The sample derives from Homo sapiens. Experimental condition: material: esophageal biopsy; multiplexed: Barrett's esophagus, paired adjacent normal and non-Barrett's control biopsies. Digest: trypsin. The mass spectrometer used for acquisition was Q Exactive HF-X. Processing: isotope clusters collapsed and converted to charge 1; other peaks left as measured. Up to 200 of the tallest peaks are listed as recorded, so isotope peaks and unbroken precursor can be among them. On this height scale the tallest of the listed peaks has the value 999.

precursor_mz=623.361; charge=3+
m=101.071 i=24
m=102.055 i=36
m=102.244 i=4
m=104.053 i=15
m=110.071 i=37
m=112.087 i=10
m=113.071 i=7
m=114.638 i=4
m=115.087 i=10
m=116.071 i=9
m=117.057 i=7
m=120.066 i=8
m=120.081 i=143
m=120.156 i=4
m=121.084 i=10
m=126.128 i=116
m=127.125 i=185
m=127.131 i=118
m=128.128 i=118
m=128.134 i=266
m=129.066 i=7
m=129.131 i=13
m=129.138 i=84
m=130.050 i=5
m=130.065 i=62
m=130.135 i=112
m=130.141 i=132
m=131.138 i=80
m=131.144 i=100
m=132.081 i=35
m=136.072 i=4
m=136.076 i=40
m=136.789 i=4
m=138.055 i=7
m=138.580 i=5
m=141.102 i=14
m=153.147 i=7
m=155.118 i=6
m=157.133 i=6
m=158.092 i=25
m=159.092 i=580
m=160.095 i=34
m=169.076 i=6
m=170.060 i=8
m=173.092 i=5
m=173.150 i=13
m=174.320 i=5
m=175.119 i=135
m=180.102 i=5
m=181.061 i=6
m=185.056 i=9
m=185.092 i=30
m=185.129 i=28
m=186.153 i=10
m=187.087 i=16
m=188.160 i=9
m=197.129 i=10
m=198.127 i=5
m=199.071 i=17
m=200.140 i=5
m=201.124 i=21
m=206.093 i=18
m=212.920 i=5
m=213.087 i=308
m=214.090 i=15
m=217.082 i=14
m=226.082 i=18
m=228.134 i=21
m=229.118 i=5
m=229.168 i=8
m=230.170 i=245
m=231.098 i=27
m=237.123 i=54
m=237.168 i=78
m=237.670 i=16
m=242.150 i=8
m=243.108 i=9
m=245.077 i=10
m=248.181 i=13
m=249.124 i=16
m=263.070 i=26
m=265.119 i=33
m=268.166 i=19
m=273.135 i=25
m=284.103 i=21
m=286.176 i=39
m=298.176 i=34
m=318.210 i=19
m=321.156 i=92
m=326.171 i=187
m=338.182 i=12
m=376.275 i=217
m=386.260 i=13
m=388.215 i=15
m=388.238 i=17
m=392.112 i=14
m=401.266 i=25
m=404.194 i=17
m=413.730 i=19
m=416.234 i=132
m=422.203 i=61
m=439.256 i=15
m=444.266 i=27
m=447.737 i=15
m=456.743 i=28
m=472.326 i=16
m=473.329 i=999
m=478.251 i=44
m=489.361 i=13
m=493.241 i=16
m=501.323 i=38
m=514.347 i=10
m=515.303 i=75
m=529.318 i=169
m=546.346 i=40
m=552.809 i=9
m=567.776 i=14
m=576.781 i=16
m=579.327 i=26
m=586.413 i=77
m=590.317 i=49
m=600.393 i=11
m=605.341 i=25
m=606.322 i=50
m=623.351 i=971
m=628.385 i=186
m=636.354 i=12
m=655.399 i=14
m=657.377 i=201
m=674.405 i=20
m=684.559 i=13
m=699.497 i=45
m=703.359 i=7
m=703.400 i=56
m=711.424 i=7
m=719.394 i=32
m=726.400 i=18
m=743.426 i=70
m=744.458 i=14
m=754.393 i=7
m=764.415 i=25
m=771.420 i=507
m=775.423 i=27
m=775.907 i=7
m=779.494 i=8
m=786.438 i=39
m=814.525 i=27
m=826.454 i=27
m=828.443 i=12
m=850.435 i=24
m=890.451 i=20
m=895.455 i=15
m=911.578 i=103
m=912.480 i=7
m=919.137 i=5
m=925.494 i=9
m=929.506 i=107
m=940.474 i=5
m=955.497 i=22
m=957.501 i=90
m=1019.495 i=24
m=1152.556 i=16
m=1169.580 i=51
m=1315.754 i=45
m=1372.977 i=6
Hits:
- (+229.16)-GELQNWPDLLPK(+229.16) | 99%
Modified residues: a TMT 6/10/11-plex tag on the N-terminus and a TMT 6/10/11-plex tag on K12
Intensity explained: 62%
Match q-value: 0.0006
Source protein: Transportin-1 (TNPO1, Q92973)
Residues: 129-140
Organism: Homo sapiens
Ions assigned: 101.071 -> immonium Q | 102.055 -> immonium E | 126.128 -> tag reporter | 127.125 -> tag reporter | 127.131 -> tag reporter | 128.128 -> tag reporter | 128.134 -> tag reporter | 129.131 -> tag reporter | 129.138 -> tag reporter | 130.135 -> tag reporter | 130.141 -> tag reporter | 131.138 -> tag reporter | 131.144 -> tag reporter | 159.092 -> immonium W | 160.095 -> immonium W+i | 185.092 -> PD-CO internal | 201.124 -> DL-CO internal | 213.087 -> PD internal | 214.090 -> PD internal+i | 229.118 -> DL internal | 230.170 -> intact tag | 237.168 -> y2(2+) | 237.670 -> y2(2+)+i | 242.150 -> LQ internal | 243.108 -> QN internal | 326.171 -> PDL internal | 376.275 -> y1 | 388.238 -> a2 | 416.234 -> b2 | 439.256 -> PDLL internal | 473.329 -> y2 | 501.323 -> a3 | 529.318 -> b3 | 586.413 -> y3 | 657.377 -> b4 | 699.497 -> y4 | 743.426 -> a5 | 754.393 -> b5-NH3 | 771.420 -> b5 | 814.525 -> y5 | 911.578 -> y6 | 929.506 -> a6 | 940.474 -> b6-NH3 | 957.501 -> b6 | 1152.556 -> b8-NH3 | 1169.580 -> b8